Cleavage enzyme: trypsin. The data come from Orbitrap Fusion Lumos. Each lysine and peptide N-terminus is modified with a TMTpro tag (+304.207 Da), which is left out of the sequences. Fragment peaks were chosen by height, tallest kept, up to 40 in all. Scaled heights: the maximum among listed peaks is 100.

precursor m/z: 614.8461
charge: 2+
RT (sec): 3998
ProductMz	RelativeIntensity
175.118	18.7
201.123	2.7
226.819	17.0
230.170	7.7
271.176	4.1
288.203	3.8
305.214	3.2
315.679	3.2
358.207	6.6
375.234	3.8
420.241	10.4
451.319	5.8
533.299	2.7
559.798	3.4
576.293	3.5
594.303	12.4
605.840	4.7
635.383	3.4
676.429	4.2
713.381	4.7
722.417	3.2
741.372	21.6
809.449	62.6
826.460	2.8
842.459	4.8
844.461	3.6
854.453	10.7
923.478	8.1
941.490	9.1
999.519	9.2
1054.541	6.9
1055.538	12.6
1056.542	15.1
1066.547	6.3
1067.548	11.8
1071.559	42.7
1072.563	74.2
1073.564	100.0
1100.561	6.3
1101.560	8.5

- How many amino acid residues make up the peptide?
  8 residues long.

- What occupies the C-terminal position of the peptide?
  It is arginine (R).

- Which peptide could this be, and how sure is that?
  DSSFLSLR, probability 99%

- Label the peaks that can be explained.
  175.118 -> y1 | 288.203 -> y2 | 375.234 -> y3 | 635.383 -> y5 | 722.417 -> y6 | 809.449 -> y7 | 420.241 -> b1 | 594.303 -> b3 | 741.372 -> b4 | 854.453 -> b5 | 941.490 -> b6 | 271.176 -> y2-NH3 | 358.207 -> y3-NH3 | 576.293 -> b3-H2O | 923.478 -> b6-H2O | 713.381 -> a4 | 826.460 -> a5 | 605.840 -> parent-H2O^2 | 305.214 -> intact tag

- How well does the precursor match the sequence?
  Expected m/z 614.8465; deviation -0.6 ppm.

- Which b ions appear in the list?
  b1, b3, b4, b5 and b6.

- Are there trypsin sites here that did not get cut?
  No missed cleavages.

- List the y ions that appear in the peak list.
  y1, y2, y3, y5, y6 and y7.